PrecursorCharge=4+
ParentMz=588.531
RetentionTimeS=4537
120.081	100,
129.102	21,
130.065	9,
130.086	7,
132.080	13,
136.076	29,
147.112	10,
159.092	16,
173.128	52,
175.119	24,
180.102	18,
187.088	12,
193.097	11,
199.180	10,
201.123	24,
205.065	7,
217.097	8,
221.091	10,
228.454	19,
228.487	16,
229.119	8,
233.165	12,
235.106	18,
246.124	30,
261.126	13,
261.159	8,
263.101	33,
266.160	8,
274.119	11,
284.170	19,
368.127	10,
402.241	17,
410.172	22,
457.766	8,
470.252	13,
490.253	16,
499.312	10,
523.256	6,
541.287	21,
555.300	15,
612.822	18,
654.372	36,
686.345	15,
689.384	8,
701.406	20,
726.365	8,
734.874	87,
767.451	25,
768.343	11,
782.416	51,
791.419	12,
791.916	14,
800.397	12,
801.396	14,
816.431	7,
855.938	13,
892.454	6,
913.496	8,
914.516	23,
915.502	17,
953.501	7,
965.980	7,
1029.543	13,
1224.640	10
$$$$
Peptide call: SWM[Oxidation]GYELPFDRHDWIINR (confidence 99%)
Modifications: oxidation on M3 | Calculated mass: 2350.0953 Da | Bonds covered: 13 of 17 | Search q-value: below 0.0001 | Source protein: Holocytochrome c-type synthase (HCCS, P53701) | Protein's organism: Homo sapiens | Precursor neutral mass: 2350.095 Da | Order not shown by the fragments: S1-W2, G4-Y5, W14-I15, I16-N17
Matched peaks: immonium F at 120.081, immonium Y at 136.076, immonium W at 159.092, y1 at 175.119, internal GY-CO at 193.097, internal M[Oxidation]G at 205.065, internal GY at 221.091, internal FD-CO at 235.106, a2 at 246.124, internal FD at 263.101, b2 at 274.119, internal M[Oxidation]GY at 368.127, y3 at 402.241, y11+++ at 490.253, y8++ at 555.300, y9++ at 612.822, y10++ at 686.345, y5 at 701.406, y11-NH3++ at 726.365, y11++ at 734.874, b12++ at 768.343, y12-H2O++ at 782.416, y12++ at 791.419, y12++ M+1 at 791.916, y6 at 816.431, y13++ at 855.938, y7 at 953.501, y15++ at 965.980, y9 at 1224.640

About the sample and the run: The sample originates from Homo sapiens. Experimental condition: strain: HEK-293T; material: nuclear extract; extract: mNeonGreen-Trap immunoprecipitation. Digested with trypsin. Instrument: Orbitrap Exploris 480; fragmentation: HCD.